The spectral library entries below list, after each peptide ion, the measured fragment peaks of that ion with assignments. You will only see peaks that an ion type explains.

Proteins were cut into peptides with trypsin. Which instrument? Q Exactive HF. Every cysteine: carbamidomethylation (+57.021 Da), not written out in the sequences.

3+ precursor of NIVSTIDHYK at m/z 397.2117
84.081	19	Imm-K-NH3
86.097	100	Imm-L/I
87.056	6	a1+
88.040	7	Imm-D
110.071	18	Imm-H
129.103	5	y1-H2O+
200.139	45	a2+
447.236	5	y3+
562.260	14	y4+
675.344	6	y5+
776.397	5	y6+
863.430	6	y7+
How sure: 99%

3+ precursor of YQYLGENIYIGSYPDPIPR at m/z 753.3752
175.119	4	y1+
249.158	7	int(YL-CO)
255.144	5	y2-NH3+
272.171	16	y2+
277.154	4	int(YL)
292.128	17	b2+
455.187	4	b3+
482.308	100	y4+
694.393	22	y6+
868.373	4	b7+
981.462	11	b8+
1001.506	27	y9+
1114.585	6	y10+
How sure: 99%

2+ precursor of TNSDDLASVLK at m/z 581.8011
84.081	46	Imm-K-NH3
86.097	100	Imm-L/I
87.056	18	Imm-N
88.040	8	Imm-D
129.102	62	y1-H2O+
130.086	25	y1-NH3+
147.113	37	y1+
188.104	6	a2+
198.087	6	b2-H2O+
199.072	18	b2-NH3+
216.098	62	b2+
260.198	25	y2+
286.102	6	b3-NH3+
401.131	6	b4-NH3+
446.299	19	y4+
517.334	25	y5+
630.425	7	y6+
745.442	20	y7+
860.464	7	y8+
947.512	38	y9+
How sure: 99%